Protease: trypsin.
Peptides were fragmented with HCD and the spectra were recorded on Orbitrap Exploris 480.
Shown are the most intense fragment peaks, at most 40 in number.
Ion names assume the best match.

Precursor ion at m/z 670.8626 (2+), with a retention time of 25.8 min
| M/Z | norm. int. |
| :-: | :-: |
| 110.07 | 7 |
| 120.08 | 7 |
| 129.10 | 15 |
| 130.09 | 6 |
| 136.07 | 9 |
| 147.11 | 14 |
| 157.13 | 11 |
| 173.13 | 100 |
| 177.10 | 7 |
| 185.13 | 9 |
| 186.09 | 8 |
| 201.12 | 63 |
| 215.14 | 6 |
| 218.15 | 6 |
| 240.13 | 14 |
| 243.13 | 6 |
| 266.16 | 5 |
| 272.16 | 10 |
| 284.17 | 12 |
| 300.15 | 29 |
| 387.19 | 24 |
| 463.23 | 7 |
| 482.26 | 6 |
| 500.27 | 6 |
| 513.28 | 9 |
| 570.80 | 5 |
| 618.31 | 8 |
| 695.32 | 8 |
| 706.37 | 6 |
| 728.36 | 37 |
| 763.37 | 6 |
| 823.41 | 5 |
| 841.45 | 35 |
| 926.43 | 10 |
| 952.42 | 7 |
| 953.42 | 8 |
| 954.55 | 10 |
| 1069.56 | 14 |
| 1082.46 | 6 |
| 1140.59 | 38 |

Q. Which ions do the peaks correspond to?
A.
110.07	imm(H)
129.10	y1-H2O
130.09	y1-NH3
147.11	y1
173.13	a2
201.12	b2
266.16	y2-H2O
272.16	b3
284.17	y2
300.15	internal ADI
387.19	b4
482.26	b5-H2O
500.27	b5
513.28	y4
570.80	y10(2+)
728.36	y6
841.45	y7
1069.56	y9
1140.59	y10

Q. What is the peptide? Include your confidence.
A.
1. TVADIISQTQHK (99%)

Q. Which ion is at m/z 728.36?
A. m/z 728.36 is due to y6, that is, the last 6 residues (SQTQHK), charge 1+.

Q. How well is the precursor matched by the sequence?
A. The error is +0.8 ppm, given a calculated m/z of 670.8621.

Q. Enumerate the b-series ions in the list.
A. b2, b3, b4 and b5.